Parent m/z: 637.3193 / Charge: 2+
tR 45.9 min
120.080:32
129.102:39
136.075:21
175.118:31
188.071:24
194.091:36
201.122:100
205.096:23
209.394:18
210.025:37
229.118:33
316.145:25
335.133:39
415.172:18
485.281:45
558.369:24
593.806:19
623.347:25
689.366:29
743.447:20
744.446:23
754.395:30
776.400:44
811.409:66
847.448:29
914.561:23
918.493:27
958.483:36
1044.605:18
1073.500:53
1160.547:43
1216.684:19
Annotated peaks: y1 +R = 175.118, y5 = 623.347, y6 +M = 754.395, y7 +G = 811.409, y8 +F = 958.483, y9 +D = 1073.500, y10 +S = 1160.547, b2 +IS = 201.122, b3 +D = 316.145, int(FG) = 205.096, Imm-F = 120.080, Imm-Y = 136.075
Interpretation: ISDFGMATLYR
Match confidence: fairly high
Next best: none found
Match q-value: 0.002
Measured neutral mass: 1272.624 Da

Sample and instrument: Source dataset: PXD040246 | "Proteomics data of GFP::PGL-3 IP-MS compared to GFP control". Species sampled: Caenorhabditis elegans. Sample details: material: embryos; treatment: heat stress (26 °C); extract: GFP-Trap immunoprecipitation. Digestion protease: trypsin. Peptides were fragmented with HCD and the spectra were recorded on Orbitrap Exploris 480.